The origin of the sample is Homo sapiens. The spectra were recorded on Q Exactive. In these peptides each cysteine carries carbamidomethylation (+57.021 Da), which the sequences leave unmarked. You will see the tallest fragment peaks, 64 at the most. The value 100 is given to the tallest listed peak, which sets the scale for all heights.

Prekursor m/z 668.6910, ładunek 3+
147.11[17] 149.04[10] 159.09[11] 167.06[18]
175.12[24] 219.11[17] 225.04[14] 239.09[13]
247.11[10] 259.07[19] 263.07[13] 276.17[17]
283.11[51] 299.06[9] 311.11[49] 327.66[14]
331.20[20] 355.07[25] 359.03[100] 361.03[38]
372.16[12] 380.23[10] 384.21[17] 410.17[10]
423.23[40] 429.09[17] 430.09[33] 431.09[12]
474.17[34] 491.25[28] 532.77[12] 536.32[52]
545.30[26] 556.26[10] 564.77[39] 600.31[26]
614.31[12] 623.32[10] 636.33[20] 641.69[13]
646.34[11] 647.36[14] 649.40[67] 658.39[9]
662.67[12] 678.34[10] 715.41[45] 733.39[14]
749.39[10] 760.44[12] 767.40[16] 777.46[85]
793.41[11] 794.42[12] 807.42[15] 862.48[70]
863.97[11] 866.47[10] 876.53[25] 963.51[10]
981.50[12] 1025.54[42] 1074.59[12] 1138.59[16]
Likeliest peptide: KSAEHTLVDM[+15.9949]VQLLFTR
Confidence: 0.99
Could also be: none
Mass error: +0.1 ppm
Share of listed intensity explained: 37%
Cleavages seen: 11 of 16
Protein's organism: Homo sapiens
Observed mass: 2003.051 Da
Assignments: 175.12 [y1]; 276.17 [y2]; 423.23 [y3]; 536.32 [y4]; 649.40 [y5]; 777.46 [y6]; 876.53 [y7]; 1138.59 [y9]; 327.66 [b6(2+)]; 767.40 [b7]; 384.21 [b7(2+)]; 866.47 [b8]; 981.50 [b9]; 491.25 [b9(2+)]; 564.77 [b10(2+)]; 614.31 [b11(2+)]; 678.34 [b12(2+)]; 760.44 [y6-NH3]; 380.23 [y6-H2O(2+)]; 1074.59 [y9-CH4SO]; 749.39 [b7-H2O]; 556.26 [b10-NH3(2+)]; 647.36 [parent-CH4SO(3+)]